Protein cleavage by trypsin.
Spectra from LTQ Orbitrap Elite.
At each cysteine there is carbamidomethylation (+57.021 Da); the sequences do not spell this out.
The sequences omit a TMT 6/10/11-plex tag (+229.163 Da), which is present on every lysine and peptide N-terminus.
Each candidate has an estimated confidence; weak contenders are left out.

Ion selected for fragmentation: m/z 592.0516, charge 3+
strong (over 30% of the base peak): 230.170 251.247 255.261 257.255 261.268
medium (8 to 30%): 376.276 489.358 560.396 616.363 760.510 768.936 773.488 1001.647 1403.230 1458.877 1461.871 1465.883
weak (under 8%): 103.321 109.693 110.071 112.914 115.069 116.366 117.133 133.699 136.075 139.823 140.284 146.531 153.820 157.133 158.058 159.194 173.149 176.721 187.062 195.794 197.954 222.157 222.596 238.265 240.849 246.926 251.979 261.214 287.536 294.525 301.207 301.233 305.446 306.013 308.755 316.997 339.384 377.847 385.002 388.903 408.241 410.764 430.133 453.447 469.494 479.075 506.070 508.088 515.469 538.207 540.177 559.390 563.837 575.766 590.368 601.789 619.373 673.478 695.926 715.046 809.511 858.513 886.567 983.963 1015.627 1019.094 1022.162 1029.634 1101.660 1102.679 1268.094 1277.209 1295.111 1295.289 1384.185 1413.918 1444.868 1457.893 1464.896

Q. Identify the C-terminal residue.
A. Residue: lysine (K).

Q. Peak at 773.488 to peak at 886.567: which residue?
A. Gap 113.079: leucine or isoleucine (L/I), residue mass 113.084.

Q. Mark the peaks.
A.
- 376.276: y1 +K
- 489.358: y2 +L
- 560.396: y3 +A
- 673.478: y4 +L
- 760.510: y5 +S
- 1001.647: y7 +LQ
- 301.207: b1 +A
- 773.488: b3 +KD
- 886.567: b4 +L
- 1101.660: b6 +QS
- 230.170: intact tag

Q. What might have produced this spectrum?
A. AKDLQSLALK (confidence 0.99)

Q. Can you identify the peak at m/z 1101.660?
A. The identity of the m/z 1101.660 peak is b6: the first 6 residues (AKDLQS), charge 1+.